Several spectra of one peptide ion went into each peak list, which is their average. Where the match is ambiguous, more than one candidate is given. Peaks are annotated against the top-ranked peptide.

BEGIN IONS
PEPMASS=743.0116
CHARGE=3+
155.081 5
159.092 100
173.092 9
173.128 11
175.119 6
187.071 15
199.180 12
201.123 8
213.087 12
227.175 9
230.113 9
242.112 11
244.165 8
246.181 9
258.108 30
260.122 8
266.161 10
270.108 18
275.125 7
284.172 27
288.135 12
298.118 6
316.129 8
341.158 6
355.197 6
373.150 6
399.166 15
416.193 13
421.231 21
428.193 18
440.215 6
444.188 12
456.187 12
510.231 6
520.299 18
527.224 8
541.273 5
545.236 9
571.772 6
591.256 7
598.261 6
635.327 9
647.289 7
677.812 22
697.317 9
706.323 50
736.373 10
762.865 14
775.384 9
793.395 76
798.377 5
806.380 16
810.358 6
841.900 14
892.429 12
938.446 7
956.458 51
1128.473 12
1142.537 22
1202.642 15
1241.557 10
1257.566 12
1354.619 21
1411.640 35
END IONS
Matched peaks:
ion	m/z
y2	284.17
y3	421.23
y4	520.30
y5	635.33
y6	736.37
y7	793.40
y8	956.46
y9	1142.54
y9 2+	571.77
y10	1257.57
y11	1354.62
y11 2+	677.81
y12	1411.64
y12 2+	706.32
y13 2+	762.87
y14 2+	806.38
y15 2+	841.90
y16 2+	892.43
b3	258.11
b4	444.19
b5	545.24
y2-H2O	266.16
y7-H2O	775.38
y8-H2O	938.45
y12-H2O 2+	697.32
b5-H2O	527.22
b6-H2O	598.26
b8-H2O	798.38
a3	230.11
a4	416.19
GP internal	155.08
TA internal	173.09
SI-CO internal	173.13
GE internal	187.07
SI internal	201.12
PD internal	213.09
TAS-H2O internal	242.11
TAS internal	260.12
GPD internal	270.11
HH internal	275.13
WT internal	288.14
EW-H2O internal	298.12
EW internal	316.13
SIGP internal	355.20
GEW internal	373.15
PDW internal	399.17
GPDW internal	456.19
immonium W	159.09
Matches:
1. AGEWTASIGPDWYGTDVHHK - very strong
Modified residues: none
Monoisotopic mass: 2226.0130 Da
Matched intensity: 85%
Cleavages seen: 16 of 19
Residues the ladder does not order: A1-E3, H19-K20

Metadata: The biological material was derived from Escherichia coli. Which fragmentation method? HCD.